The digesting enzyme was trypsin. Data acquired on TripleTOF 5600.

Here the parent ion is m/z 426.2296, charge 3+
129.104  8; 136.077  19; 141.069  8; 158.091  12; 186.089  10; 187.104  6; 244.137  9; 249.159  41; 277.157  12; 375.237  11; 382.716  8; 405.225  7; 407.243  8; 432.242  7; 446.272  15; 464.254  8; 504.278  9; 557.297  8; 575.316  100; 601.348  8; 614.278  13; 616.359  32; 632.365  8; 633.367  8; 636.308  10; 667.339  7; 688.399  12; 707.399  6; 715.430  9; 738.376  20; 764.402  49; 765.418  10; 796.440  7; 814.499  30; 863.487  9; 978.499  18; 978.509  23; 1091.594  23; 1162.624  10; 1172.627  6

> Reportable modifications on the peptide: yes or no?
No modifications to list.

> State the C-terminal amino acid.
That is lysine (K).

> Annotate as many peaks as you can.
464.254: y(4)
707.399: y(6)
764.402: y(7)
382.716: y(7)++
863.487: y(8)
432.242: y(8)++
978.499: y(9)
1091.594: y(10)
1162.624: y(11)
186.089: b(2)
129.104: y(1)-H2O
158.091: a(2)
136.077: Y immonium

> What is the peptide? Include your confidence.
NAIDVGSRPYGK [very likely, 90%]

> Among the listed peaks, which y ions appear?
y4, y6, y7, y8, y9, y10 and y11.

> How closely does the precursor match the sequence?
theoretical_mz=426.2263; error=+7.7 ppm.

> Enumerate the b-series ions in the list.
b2.